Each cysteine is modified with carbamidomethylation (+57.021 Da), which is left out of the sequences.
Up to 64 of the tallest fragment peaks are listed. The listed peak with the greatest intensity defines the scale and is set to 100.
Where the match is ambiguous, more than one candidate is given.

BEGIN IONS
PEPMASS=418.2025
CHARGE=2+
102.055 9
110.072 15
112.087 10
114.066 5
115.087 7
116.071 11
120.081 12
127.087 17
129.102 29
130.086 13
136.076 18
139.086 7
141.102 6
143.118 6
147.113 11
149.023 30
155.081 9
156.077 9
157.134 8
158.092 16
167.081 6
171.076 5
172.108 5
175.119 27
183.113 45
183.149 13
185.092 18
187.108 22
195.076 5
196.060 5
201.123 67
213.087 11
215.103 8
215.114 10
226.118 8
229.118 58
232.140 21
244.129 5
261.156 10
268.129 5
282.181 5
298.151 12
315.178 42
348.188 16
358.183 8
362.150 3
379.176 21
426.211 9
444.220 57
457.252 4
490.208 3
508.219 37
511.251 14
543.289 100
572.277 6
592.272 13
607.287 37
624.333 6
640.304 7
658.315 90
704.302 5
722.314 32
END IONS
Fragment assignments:
102.055: immonium E
112.087: immonium R-NH3
158.092: y1-NH3
175.119: y1
201.123: a2
215.114: y2-NH3
229.118: b2
232.140: y2
315.178: y3-CH4SO
362.150: y3-NH3
379.176: y3
444.220: y4-CH4SO
490.208: y4-H2O
508.219: y4
543.289: y5-CH4SO
607.287: y5
658.315: y6-CH4SO
704.302: y6-H2O
722.314: y6
Peptide call: LDVEM(ox)GR
Estimated confidence: 0.99
Chemical formula: C33H58N10O13S; Matched intensity: 57%; Cleavages seen: 6 of 6; Taxon: Rattus norvegicus; Peptide ends: one end was not made by the enzyme; Order not shown by the fragments: none

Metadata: The sample analysed here came from Rattus norvegicus. Recorded for this sample: method: nanoLC-MS/MS, data-dependent acquisition, label-free. Enzymatic digestion was performed using trypsin.